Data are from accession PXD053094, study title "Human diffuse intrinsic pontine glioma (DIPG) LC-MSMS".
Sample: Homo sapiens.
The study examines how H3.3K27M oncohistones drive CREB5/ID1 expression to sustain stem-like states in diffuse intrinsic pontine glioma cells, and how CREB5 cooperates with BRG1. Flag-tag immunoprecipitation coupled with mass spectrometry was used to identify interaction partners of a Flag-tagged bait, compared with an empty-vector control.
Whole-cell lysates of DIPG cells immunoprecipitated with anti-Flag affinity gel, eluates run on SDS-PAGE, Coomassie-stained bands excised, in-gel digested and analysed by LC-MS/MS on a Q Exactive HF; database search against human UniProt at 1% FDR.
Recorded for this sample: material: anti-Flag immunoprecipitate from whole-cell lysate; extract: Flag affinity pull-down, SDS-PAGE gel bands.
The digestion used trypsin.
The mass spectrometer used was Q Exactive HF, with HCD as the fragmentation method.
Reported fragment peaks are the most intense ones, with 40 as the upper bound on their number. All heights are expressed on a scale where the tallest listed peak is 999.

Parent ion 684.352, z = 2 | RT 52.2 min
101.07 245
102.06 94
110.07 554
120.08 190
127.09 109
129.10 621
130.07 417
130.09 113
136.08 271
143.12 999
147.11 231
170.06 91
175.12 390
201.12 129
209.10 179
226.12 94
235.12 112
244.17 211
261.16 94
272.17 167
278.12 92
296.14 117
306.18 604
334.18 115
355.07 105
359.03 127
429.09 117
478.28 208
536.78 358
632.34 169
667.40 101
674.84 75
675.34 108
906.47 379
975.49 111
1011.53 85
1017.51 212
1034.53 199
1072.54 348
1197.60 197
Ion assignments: immonium Q 101.07, immonium E 102.06, immonium H 110.07, y1-H2O 129.10, y1-NH3 130.09, immonium Y 136.08, a1 143.12, y1 147.11, PH internal 235.12, y2 244.17, a2 306.18, b2 334.18, y4 478.28, precursor-H2O++ 675.34, y8 906.47, y9-NH3 1017.51, y9 1034.53, y10 1197.60
Candidate sequences:
- (cam)-IYQGEELPHPK (0.80)
Precursor neutral mass: 1366.689 Da